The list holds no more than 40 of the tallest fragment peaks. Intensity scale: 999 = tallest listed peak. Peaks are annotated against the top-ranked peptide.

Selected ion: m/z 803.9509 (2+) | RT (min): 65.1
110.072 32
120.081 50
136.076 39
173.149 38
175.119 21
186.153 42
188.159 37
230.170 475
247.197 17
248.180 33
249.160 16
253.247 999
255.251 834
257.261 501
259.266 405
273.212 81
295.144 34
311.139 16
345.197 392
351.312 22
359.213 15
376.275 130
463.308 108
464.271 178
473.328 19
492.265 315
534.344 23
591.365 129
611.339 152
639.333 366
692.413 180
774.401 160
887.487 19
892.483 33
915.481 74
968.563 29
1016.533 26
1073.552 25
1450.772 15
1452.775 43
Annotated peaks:
376.275,y1 +K(tmt)
463.308,y2 +S
534.344,y3 +A
591.365,y4 +G
692.413,y5 +T
968.563,y7 +YI
345.197,b1 +(tmt)-D
492.265,b2 +F
639.333,b3 +F
915.481,b5 +YI
1016.533,b6 +T
1073.552,b7 +G
464.271,a2
611.339,a3
887.487,a5
120.081,imm F
136.076,imm Y
230.170,intact tag
Best hit: (tmt)-DFFYITGASK(tmt)
Conf.: confident, 99%
Modifications: a TMT 6/10/11-plex tag on the N-terminus and a TMT 6/10/11-plex tag on K10
Formula: C71[13C]8H117N13[15N]2O20
Theoretical neutral mass: 1605.8808 Da
Precursor mass error: +4.0 ppm
Explained intensity: 44%
Bonds covered: 8 of 9
Precursor neutral mass: 1605.887 Da

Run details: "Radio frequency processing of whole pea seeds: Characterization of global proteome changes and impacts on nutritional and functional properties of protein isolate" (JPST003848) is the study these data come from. Sample: Lathyrus oleraceus subsp. oleraceus. Recorded for this sample: material: seed protein isolate. enzyme=trypsin. MS/MS acquired on Q Exactive.